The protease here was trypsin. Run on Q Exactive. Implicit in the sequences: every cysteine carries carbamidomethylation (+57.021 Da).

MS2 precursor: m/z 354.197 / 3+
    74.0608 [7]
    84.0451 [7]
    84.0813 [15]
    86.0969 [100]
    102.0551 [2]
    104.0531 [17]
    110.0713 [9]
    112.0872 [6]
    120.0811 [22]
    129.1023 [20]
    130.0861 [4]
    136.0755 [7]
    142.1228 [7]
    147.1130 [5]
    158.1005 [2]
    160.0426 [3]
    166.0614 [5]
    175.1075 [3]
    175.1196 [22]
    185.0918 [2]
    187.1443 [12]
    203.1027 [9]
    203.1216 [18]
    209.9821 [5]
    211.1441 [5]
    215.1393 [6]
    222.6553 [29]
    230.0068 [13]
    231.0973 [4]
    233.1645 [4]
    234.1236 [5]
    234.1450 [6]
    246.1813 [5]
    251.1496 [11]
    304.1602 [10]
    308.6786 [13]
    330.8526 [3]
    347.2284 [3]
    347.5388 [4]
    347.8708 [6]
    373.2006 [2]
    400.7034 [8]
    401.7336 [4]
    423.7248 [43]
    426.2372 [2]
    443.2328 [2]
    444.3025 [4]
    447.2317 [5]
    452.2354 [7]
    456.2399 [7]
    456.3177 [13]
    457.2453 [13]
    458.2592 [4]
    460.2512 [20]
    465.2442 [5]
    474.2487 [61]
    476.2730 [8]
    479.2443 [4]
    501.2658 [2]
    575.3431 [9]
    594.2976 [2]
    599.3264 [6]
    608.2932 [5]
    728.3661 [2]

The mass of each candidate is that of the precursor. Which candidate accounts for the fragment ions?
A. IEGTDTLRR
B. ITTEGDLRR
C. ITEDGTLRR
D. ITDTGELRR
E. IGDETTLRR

B - ITTEGDLRR.

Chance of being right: 99%
Marked peaks:
86.0969: immonium L/I
474.2487: y8++
423.7248: y7++
222.6553: y3++
175.1196: y1
308.6786: y5++
187.1443: a2
203.1027: internal TT
74.0608: immonium T
84.0451: immonium E-H2O
599.3264: y5-NH3
112.0872: immonium R-NH3
215.1393: b2
465.2442: y8-H2O++
231.0973: internal TE
444.3025: y3
175.1075: internal TT-CO
728.3661: y6-NH3
373.2006: y6++
102.0551: immonium E
185.0918: internal TT-H2O